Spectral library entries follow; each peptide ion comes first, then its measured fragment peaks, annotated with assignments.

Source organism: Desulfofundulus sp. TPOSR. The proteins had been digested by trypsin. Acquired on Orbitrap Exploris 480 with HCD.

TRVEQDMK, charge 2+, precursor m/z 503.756
101.108 2 imm(K)
104.053 12 imm(M)
110.072 4
129.103 50 y1-18
130.087 12 y1-17
147.114 27 y1
166.062 7
175.120 5
183.150 59
211.145 13
212.146 2
240.135 3
241.131 3 b2-17
242.188 5
251.151 8
255.148 2
260.144 4 y2-18
267.109 2
272.173 51
278.155 40 y2
332.194 3
339.241 2
365.183 5 b6(2+)
389.696 3
393.181 2 y3
396.150 3
398.211 36
399.221 6
401.216 6
438.741 4
439.233 2
447.745 19
450.272 3
454.754 21
459.743 4
468.283 8
481.744 3
486.273 9 b4
494.275 3
494.765 8
495.260 5
524.248 5
538.277 31
542.333 8
605.344 4
614.332 4 b5
631.359 2
637.333 2
649.307 2
650.293 3
657.371 5
667.319 40
712.332 2 b6-17
729.356 100 b6
734.388 15
749.355 4 y6
757.423 15
778.386 3
795.225 3
795.414 74
832.406 3 a7
860.398 18 b7
878.405 4
908.501 13
Certainty: confident

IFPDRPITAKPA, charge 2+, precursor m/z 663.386
120.081 12 imm(F)
126.634 3
129.103 53
130.086 3
147.113 6
175.119 4
187.108 100 y2
200.140 4 AK internal
228.172 3
233.166 31 a2
240.135 2
247.111 2
257.199 2
261.161 9 b2
275.208 10
315.204 4 y3
344.164 2
374.277 3
414.274 10 ITAK internal
420.734 3
422.142 6
440.258 9
477.274 2
479.161 2
487.365 3
488.787 3
513.791 4
529.301 2
533.307 19 y10(2+)
598.333 3 y11-17(2+)
599.866 7
606.840 3 y11(2+)
618.861 6 b11(2+)
629.340 3 b5
645.346 6
646.316 3
654.371 2 p-18(2+)
654.896 6
667.422 4
699.409 4
711.414 3
751.414 8
839.490 2 b7
840.462 21
853.514 2
879.289 2
879.508 42
885.472 4
898.482 2
925.546 3
940.531 3 b8
953.545 19
968.538 3
976.557 2
983.576 5 a9
1011.569 10 b9
1024.625 9
1026.581 5
1028.594 14
1052.615 31
1065.608 35 y10
1139.662 80 b10
1180.709 6
1212.684 2 y11
Certainty: confident